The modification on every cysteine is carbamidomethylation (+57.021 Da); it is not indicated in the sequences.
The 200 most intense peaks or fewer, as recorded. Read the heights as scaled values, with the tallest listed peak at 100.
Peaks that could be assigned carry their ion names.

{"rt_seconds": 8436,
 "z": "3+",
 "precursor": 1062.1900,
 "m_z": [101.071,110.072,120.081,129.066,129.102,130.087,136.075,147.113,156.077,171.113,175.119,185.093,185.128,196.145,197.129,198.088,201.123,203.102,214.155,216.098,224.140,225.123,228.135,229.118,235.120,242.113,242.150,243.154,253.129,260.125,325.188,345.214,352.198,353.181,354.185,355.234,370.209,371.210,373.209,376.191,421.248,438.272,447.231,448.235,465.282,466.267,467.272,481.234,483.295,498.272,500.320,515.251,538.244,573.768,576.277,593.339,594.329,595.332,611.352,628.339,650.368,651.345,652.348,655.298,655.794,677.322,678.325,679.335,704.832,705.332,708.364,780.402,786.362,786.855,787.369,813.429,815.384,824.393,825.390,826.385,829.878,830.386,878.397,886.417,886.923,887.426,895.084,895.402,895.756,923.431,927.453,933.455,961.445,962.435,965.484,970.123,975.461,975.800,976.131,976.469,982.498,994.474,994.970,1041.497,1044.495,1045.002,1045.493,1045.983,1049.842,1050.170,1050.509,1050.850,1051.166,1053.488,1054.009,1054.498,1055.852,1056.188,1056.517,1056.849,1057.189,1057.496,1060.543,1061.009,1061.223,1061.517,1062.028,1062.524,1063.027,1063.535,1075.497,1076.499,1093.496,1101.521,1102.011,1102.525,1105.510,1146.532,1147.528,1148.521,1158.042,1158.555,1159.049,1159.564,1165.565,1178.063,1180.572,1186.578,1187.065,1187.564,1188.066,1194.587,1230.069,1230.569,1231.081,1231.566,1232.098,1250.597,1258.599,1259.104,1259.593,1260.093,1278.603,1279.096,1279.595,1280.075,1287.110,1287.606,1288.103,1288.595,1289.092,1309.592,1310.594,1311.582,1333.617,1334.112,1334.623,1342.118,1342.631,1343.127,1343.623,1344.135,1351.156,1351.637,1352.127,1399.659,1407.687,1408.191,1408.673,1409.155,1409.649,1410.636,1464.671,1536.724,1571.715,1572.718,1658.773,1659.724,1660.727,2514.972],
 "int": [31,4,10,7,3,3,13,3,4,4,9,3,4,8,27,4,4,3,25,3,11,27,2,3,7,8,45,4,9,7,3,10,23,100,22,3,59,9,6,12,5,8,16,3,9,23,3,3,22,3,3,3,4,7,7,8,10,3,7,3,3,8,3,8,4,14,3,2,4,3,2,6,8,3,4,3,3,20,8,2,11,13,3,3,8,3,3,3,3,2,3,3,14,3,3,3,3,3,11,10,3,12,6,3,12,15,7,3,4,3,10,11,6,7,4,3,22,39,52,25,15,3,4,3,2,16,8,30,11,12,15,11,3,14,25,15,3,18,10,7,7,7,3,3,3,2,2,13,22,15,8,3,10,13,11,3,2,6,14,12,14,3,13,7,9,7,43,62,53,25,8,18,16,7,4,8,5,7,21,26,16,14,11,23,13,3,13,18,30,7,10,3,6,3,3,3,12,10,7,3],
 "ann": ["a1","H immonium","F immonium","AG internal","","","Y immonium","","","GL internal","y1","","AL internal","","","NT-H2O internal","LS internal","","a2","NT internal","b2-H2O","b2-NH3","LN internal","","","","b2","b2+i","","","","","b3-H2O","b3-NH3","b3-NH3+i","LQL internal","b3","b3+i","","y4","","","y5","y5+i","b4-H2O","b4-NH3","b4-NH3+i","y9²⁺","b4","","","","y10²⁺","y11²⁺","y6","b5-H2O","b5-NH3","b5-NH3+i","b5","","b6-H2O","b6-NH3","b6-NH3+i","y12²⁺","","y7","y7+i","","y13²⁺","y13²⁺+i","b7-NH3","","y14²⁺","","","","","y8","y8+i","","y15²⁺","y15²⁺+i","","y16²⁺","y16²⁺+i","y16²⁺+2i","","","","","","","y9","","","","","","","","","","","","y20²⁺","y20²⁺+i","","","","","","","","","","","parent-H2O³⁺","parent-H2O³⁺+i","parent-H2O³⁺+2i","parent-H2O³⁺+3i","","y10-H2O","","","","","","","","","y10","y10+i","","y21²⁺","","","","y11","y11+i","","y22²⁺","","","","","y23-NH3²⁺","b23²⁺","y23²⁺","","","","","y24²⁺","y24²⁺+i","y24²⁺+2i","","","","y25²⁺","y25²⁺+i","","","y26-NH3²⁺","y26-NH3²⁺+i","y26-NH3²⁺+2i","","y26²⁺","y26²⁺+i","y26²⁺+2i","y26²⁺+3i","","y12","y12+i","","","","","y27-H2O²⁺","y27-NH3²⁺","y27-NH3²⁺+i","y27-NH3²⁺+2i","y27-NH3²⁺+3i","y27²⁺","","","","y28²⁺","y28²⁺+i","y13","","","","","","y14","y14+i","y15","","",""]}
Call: QLQLQGGSGLNTGSALSYVYANHFTEAGGSR via the M+1 peak
Posterior probability: 0.90
PTMs: none | Molecular formula: C137H211N41O47 | Calculated mass: 3182.5381 Da | Share of listed intensity explained: 68% | Bonds covered: 24 of 30 | From protein: Collagen alpha-3(VI) chain (COL6A3, P12111) | Position in protein: 708-738 | Precursor neutral mass: 3183.548 Da (M+1 peak)

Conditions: Biological source: Homo sapiens. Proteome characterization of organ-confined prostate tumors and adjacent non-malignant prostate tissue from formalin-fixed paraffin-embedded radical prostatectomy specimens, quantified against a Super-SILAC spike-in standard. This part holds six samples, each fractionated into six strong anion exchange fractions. Sample details: material: prostate tissue, FFPE radical prostatectomy; method: Super-SILAC spike-in standard, Q Exactive; extract: whole cell protein extract, FASP digest, SAX fractionation. Digestion protease: trypsin. Precursor fragmentation: HCD.